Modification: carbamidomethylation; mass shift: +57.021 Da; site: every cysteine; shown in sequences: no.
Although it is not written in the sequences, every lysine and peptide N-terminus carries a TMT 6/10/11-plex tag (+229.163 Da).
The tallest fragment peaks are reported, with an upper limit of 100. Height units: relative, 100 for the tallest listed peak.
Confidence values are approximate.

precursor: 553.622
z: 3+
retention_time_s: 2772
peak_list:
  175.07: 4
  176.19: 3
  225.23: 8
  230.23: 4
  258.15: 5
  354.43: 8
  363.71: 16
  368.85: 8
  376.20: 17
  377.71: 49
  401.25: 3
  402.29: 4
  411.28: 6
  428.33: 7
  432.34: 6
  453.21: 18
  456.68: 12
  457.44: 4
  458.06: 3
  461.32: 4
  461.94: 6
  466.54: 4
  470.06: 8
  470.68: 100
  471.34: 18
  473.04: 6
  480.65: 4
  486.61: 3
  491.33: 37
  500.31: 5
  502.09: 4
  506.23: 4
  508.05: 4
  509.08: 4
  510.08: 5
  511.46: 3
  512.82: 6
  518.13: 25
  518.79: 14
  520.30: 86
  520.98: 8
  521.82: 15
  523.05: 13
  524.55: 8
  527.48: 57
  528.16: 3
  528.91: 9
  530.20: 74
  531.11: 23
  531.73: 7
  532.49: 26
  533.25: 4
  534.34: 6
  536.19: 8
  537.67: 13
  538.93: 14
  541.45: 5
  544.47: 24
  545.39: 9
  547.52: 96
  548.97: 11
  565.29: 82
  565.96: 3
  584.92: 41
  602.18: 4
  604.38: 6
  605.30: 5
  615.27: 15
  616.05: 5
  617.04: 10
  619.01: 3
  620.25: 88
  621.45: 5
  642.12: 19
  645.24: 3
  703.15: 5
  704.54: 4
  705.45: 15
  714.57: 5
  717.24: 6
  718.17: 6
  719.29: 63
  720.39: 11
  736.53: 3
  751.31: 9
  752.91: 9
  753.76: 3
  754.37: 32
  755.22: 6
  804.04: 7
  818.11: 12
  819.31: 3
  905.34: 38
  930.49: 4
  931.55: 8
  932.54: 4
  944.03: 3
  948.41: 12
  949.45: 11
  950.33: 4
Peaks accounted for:
368.85 → b5-H2O²⁺
376.20 → y1
377.71 → b5²⁺
453.21 → y5²⁺
470.68 → b6²⁺
491.33 → y2
520.30 → b7²⁺
521.82 → y6²⁺
530.20 → b3
531.11 → b3+i
547.52 → p-H2O³⁺
565.29 → y7²⁺
584.92 → b8²⁺
620.25 → y3
621.45 → y3+i
642.12 → b9²⁺
719.29 → y4
720.39 → y4+i
754.37 → b5
755.22 → b5+i
905.34 → y5
Interpretation: GQDSHWVEDK
Certainty: 99%
Molecular formula: C67[13C]8H113N17[15N]2O23 | Calculated mass: 1657.8466 Da | Bond coverage: 7 of 9 | Taxon: Mus musculus | Precursor neutral mass: 1657.844 Da

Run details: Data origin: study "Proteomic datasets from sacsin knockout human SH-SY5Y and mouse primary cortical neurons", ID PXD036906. organism=Mus musculus. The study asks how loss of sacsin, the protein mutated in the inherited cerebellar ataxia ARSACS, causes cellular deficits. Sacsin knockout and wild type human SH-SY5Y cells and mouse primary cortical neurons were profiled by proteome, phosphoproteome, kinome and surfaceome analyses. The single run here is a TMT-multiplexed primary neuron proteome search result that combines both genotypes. Cleaved with trypsin. MS/MS fragmentation: CID. The fragment scans are low resolution (about ±0.5 m/z).